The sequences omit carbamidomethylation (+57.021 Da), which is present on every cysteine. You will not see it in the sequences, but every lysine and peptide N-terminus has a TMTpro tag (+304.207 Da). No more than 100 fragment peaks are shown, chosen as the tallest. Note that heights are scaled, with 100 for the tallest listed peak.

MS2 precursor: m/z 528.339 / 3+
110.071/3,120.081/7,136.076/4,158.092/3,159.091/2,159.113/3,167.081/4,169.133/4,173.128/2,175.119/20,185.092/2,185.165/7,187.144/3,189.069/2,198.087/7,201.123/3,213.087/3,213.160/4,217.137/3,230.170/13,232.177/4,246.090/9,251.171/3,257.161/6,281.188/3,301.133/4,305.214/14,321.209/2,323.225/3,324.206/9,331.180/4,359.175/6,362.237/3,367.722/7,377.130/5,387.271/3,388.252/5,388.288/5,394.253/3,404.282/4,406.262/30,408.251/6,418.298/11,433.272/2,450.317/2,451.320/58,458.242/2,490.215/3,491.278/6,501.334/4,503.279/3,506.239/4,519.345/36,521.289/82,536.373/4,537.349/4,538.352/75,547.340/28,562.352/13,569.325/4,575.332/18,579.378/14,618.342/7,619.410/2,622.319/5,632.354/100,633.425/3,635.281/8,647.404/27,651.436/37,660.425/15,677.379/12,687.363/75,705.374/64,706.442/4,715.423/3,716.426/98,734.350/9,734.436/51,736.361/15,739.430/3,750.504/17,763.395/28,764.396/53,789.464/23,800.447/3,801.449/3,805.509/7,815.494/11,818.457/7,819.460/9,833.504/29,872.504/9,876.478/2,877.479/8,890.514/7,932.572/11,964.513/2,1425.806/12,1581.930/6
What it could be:
* TLQSVVLSK | secure
PTMs: only the fixed ones; Elemental formula: C59[13C]14H129N13[15N]4O20; Theoretical neutral mass: 1581.9951 Da; Share of listed intensity explained: 37%; Cleavages seen: 8 of 8; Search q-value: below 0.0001; Source protein: DNA mismatch repair protein Msh2 (Msh2, P43247); Order not fixed by the main ion series: none
Fragment ions: intact tag 305.214 | b1 406.262 | y1 451.320 | b2-H2O 501.334 | b2 519.345 | y2 538.352 | a3 619.410 | y3-H2O 633.425 | b3 647.404 | y3 651.436 | a4 706.442 | b4-H2O 716.426 | b4 734.436 | y4 750.504 | a5 805.509 | b5-H2O 815.494 | b5 833.504 | b6 932.572

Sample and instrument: The analysed material came from Mus musculus. Experimental condition: material: chondrocytes; extract: total protein (unenriched); fraction: 06. Digestion enzyme: trypsin. Spectrometer: Orbitrap Fusion Lumos.